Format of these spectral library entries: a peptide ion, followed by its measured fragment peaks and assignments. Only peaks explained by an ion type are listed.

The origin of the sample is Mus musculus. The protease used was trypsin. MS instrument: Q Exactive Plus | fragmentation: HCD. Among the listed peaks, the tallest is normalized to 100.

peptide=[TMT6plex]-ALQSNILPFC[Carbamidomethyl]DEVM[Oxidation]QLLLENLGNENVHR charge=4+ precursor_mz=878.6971
101.071 13 "imm(Q)" | 110.071 17 "imm(H)" | 120.080 48 "imm(F)" |
175.118 35 "y1" | 230.169 43 "tag ion" | 301.206 19 "b1" |
312.176 9 "y2" | 414.289 26 "b2" | 520.182 16 "internal PFC[Carbamidomethyl]D" |
525.286 8 "y4" | 542.347 23 "b3" | 629.379 15 "b4" |
649.227 13 "internal PFC[Carbamidomethyl]DE" | 715.427 12 "a5" | 725.409 9 "b5-18" |
743.421 100 "b5" | 748.294 10 "internal PFC[Carbamidomethyl]DEV" | 825.390 27 "y7" |
828.512 12 "a6" | 856.505 42 "b6" | 969.589 16 "b7" |
1052.520 18 "y9" | 1181.553 12 "y10" | 1294.645 15 "y11" |
1407.720 9 "y12"
Confidence in the match: near certain

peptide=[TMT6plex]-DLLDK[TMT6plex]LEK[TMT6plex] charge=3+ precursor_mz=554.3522
230.169 100 "tag ion" | 345.196 38 "b1" | 376.274 46 "y1" |
430.284 5 "a2" | 458.279 13 "b2" | 488.332 37 "y4^2+" |
505.316 10 "y2" | 522.327 7 "b5^2+" | 545.844 7 "y5^2+" |
571.363 10 "b3" | 578.868 5 "b6^2+" | 602.387 8 "y6^2+" |
618.400 11 "y3" | 643.389 8 "b7^2+" | 658.929 15 "y7^2+" |
686.389 33 "b4"
Confidence in the match: near certain

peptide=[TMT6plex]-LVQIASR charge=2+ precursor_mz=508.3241
101.071 10 "imm(Q)" | 112.087 11 "imm(R-17)" | 157.108 3 "y1-18" |
158.092 37 "y1-17" | 159.076 3 "internal AS" | 175.118 91 "y1" |
214.154 4 "internal QI-28" | 228.133 32 "internal VQ" | 230.169 92 "tag ion" |
242.148 4 "internal QI" | 245.123 32 "y2-17" | 262.150 10 "y2" |
313.186 4 "internal QIA" | 315.258 30 "a1" | 316.160 18 "y3-17" |
333.187 8 "y3" | 341.216 13 "internal VQI" | 343.252 54 "b1" |
412.254 4 "internal VQIA" | 414.326 7 "a2" | 429.243 8 "y4-17" |
442.320 51 "b2" | 446.270 9 "y4" | 499.319 20 "precursor-18^2+" |
542.383 8 "a3" | 557.307 3 "y5-17" | 570.378 100 "b3" |
574.328 16 "y5" | 655.387 3 "y6-18" | 655.466 4 "a4" |
673.396 31 "y6" | 683.461 36 "b4" | 754.497 22 "b5"
Confidence in the match: near certain